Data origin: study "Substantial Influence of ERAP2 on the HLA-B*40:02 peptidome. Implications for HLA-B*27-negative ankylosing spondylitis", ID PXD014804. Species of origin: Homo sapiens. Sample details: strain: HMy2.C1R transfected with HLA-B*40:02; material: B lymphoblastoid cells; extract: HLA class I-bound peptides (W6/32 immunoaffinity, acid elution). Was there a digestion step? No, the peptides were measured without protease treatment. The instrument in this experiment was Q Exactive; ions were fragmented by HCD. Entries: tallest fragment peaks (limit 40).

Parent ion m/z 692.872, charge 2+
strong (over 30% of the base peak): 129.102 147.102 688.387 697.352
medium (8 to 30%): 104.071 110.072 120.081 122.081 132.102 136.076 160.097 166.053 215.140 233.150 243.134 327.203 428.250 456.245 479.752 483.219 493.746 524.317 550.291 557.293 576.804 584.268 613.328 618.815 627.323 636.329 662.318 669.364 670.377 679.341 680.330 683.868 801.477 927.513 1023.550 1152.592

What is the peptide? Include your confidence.
1. (pyro)-QEKNTLPTKETI (confidence 99%)

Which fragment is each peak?
mz,ion
132.102,y1
215.140,y2-H2O
233.150,y2
327.203,internal-PTK
456.245,internal-PTKE
483.219,b4
557.293,internal-PTKET
576.804,b10++
584.268,b5
618.815,b11-NH3++
627.323,b11++
670.377,y6-H2O
679.341,b6-H2O
680.330,b6-NH3
683.868,p-H2O++
688.387,y6
697.352,b6
801.477,y7
1023.550,b9
1152.592,b10

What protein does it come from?
Thymosin beta-10 (TMSB10, P63313), residues 24 to 35.

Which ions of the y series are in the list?
y1, y2, y6 and y7.

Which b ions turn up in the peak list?
b4, b5, b6, b9, b10 and b11.